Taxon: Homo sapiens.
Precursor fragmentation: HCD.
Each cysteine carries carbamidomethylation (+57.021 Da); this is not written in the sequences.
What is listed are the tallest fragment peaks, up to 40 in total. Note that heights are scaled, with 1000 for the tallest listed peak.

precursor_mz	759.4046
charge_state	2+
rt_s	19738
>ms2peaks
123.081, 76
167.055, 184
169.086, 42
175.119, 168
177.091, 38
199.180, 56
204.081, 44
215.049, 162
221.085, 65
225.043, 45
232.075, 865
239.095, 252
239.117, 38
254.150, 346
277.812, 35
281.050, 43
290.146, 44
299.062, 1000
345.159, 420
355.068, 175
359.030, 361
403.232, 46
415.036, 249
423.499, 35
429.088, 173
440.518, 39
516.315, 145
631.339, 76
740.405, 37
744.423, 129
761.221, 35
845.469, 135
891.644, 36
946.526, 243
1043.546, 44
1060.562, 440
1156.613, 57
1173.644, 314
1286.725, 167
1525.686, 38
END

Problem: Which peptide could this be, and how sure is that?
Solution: ACILNTTLDLLDR
Chance of being right: 0.99

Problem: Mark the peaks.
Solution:
  175.119 y1
  290.146 y2
  403.232 y3
  516.315 y4
  631.339 y5
  744.423 y6
  845.469 y7
  946.526 y8
  1060.562 y9
  1173.644 y10
  1286.725 y11
  232.075 b2
  345.159 b3
  1043.546 y9-NH3
  1156.613 y10-NH3
  204.081 a2

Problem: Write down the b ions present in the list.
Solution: b2 and b3.

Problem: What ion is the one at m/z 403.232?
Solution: The identity of the m/z 403.232 peak is y3: the last 3 residues (LDR), charge 1+.

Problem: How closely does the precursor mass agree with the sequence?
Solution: A theoretical m/z of 759.4032 puts the error at +1.8 ppm.

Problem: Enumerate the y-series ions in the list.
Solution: y1, y2, y3, y4, y5, y6, y7, y8, y9, y10 and y11.